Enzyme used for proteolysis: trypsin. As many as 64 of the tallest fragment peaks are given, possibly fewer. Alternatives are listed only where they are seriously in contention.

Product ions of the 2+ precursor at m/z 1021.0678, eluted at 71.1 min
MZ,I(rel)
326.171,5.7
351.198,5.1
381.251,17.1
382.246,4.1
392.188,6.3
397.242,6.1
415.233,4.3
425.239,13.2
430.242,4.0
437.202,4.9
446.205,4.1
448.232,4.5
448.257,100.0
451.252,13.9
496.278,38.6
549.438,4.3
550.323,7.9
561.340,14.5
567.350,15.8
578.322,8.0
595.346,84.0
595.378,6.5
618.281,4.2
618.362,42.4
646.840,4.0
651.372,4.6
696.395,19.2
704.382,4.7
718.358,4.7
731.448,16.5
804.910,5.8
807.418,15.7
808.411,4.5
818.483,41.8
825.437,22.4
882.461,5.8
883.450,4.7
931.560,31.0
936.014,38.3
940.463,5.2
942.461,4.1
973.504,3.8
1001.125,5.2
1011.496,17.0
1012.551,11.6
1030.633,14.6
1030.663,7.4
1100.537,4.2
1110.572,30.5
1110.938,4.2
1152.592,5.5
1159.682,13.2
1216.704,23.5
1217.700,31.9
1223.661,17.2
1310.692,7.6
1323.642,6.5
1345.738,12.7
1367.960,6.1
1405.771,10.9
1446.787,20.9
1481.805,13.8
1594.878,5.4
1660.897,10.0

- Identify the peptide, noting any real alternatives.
  [+57.0215]-LPIDVTEGEVISLGLPFGK
Est. probability: 90%
Other possibilities: none

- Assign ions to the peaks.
  326.171 → int(PID)
381.251 → b3
415.233 → int(GLPF)
425.239 → int(PIDV)
448.257 → y4
496.278 → b4
561.340 → y5
567.350 → a5
595.346 → b5
618.362 → y6
696.395 → b6
731.448 → y7
807.418 → b7-H2O
818.483 → y8
825.437 → b7
882.461 → b8
931.560 → y9
936.014 → y18^2
1011.496 → b9
1012.551 → prec-NH3^2
1030.633 → y10
1110.572 → b10
1159.682 → y11
1216.704 → y12
1217.700 → y12+i
1223.661 → b11
1310.692 → b12
1345.738 → y13
1405.771 → b13-H2O
1446.787 → y14
1660.897 → y16

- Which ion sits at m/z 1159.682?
  m/z: 1159.682 | Ion: y11 | Description: the last 11 residues (EVISLGLPFGK), charge 1+

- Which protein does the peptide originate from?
  Polypyrimidine tract-binding protein 1 (PTBP1, P26599), residues 66 to 84.

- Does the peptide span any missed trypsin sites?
  No missed cleavages.

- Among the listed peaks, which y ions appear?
  y4, y5, y6, y7, y8, y9, y10, y11, y12, y13, y14, y16 and y18.